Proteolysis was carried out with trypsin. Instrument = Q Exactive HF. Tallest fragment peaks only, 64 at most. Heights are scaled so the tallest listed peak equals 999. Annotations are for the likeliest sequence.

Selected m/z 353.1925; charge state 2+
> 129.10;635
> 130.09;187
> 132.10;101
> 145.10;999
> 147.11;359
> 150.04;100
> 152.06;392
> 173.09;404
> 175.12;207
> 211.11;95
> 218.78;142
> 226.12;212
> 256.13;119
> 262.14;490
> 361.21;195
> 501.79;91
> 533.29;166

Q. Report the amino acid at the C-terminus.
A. Lysine, symbol K.

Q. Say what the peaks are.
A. 147.11 [y(1)]; 262.14 [y(2)]; 361.21 [y(3)]; 533.29 [y(5)]; 173.09 [b(2)]; 129.10 [y(1)-H2O]; 130.09 [y(1)-NH3]; 256.13 [b(3)-H2O]; 145.10 [a(2)]

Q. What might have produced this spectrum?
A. TATAVDK
Match probability: 0.85
Runners-up: ATATVDK (confidence 0.10)
More than one peptide fits the precursor and some of the fragments.

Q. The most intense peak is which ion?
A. The signal at m/z 145.10 is annotated a(2): the first 2 residues (TA), charge 1+, minus CO.

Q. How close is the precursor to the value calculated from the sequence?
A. A theoretical m/z of 353.1925 puts the error at 0.0 ppm.